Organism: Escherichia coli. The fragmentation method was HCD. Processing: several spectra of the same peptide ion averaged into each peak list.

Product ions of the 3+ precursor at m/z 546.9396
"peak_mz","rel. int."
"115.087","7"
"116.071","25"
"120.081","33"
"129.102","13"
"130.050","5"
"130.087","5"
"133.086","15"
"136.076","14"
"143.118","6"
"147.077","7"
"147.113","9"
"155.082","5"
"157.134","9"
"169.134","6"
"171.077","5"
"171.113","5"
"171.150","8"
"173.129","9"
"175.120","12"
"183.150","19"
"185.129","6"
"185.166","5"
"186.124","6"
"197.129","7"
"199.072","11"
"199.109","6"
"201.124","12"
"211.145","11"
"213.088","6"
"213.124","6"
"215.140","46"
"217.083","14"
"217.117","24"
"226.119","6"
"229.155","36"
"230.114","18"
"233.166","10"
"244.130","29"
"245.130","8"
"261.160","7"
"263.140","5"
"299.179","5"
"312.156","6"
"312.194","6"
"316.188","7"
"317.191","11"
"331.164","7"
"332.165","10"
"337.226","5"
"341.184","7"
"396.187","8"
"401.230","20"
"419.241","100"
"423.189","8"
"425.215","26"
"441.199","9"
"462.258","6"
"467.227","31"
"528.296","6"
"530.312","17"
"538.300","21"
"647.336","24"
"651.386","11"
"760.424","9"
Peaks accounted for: 147.11: y(1), 462.26: y(4), 647.34: y(6), 760.42: y(7), 261.16: b(2), 129.10: y(1)-H2O, 130.09: y(1)-NH3, 244.13: y(2)-H2O, 233.17: a(2), 120.08: imm F, 245.13: y(2)-H2O isotope
Peptide matches:
1. LFVDDMSAIGQSLDK | 90%
Modified residues: none
Molecular formula: C71H115N17O25S
Monoisotopic mass: 1637.7971 Da
Intensity explained: 18%
Cleavages seen: 5 of 14